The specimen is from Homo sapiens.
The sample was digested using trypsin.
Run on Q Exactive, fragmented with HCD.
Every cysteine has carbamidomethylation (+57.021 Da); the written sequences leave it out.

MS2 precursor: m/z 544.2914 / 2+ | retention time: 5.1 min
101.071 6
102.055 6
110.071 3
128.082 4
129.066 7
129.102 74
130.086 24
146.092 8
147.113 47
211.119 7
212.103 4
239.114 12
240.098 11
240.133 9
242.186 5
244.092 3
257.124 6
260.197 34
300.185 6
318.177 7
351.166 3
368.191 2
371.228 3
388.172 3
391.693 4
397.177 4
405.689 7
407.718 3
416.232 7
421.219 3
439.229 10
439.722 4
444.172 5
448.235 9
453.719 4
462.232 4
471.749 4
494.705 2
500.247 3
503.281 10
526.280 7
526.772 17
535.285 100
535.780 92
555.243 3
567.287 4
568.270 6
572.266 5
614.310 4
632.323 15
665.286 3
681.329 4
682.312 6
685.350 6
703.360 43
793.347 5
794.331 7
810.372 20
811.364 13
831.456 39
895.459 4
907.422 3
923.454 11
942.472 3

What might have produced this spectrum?
QQKAENELK, secure, 99%

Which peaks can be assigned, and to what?
m/z 101.071: a1
m/z 102.055: imm E
m/z 129.102: y1-H2O
m/z 130.086: y1-NH3
m/z 147.113: y1
m/z 239.114: b2-H2O
m/z 240.098: b2-NH3
m/z 242.186: y2-H2O
m/z 244.092: int EN
m/z 257.124: b2
m/z 260.197: y2
m/z 368.191: b3-NH3
m/z 371.228: y3-H2O
m/z 405.689: b7-H2O(2+)
m/z 407.718: y7-NH3(2+)
m/z 416.232: y7(2+)
m/z 439.229: b4-NH3
m/z 444.172: int AENE
m/z 462.232: b8-H2O(2+)
m/z 471.749: y8-NH3(2+)
m/z 503.281: y4
m/z 535.285: prec-H2O(2+)
m/z 535.780: prec-NH3(2+)
m/z 567.287: b5-H2O
m/z 568.270: b5-NH3
m/z 614.310: y5-H2O
m/z 632.323: y5
m/z 681.329: b6-H2O
m/z 682.312: b6-NH3
m/z 685.350: y6-H2O
m/z 703.360: y6
m/z 810.372: b7-H2O
m/z 811.364: b7-NH3
m/z 831.456: y7
m/z 923.454: b8-H2O

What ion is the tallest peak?
The peak at m/z 535.285 belongs to prec-H2O(2+), i.e. the whole peptide after loss of water.

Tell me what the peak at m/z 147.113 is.
Peak at m/z 147.113, assigned y1: the last residue (K), charge 1+.

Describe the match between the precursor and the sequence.
With a calculated m/z of 544.2907, the error comes to +1.2 ppm.